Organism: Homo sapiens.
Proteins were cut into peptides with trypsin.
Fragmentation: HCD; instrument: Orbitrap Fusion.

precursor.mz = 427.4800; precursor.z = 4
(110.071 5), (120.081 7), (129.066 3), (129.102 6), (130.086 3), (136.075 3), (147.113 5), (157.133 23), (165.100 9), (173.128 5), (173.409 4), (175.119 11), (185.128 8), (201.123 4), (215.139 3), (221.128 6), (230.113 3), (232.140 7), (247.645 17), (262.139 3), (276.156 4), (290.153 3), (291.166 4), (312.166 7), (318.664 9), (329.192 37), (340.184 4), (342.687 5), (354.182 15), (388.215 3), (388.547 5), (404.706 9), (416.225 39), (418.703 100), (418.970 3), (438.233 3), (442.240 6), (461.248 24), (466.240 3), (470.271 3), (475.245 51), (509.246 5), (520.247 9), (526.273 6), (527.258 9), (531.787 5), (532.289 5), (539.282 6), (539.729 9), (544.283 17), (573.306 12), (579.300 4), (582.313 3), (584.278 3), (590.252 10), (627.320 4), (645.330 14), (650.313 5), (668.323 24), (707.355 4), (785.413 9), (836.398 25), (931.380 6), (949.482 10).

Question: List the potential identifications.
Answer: ARVDHGAEIITQSPGR (99%)

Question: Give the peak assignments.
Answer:
ion	m/z
y1	175.119
y2	232.140
y3	329.192
y3²⁺	165.100
y4	416.225
y5	544.283
y6	645.330
b4	442.240
b5	579.300
b5²⁺	290.153
b6²⁺	318.664
b7	707.355
b7²⁺	354.182
b8	836.398
b8²⁺	418.703
b9	949.482
b9²⁺	475.245
b10²⁺	531.787
b11²⁺	582.313
b11³⁺	388.547
y3-NH3	312.166
y5-H2O	526.273
y5-NH3	527.258
y6-H2O	627.320
b9-H2O²⁺	466.240
b11-H2O²⁺	573.306
GA internal	129.066
IT internal	215.139
TQ internal	230.113
H immonium	110.071
b10²⁺ iso1	532.289

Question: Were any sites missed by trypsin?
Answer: Count: 1. Location: after R2.

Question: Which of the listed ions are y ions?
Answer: y1, y2, y3, y4, y5 and y6.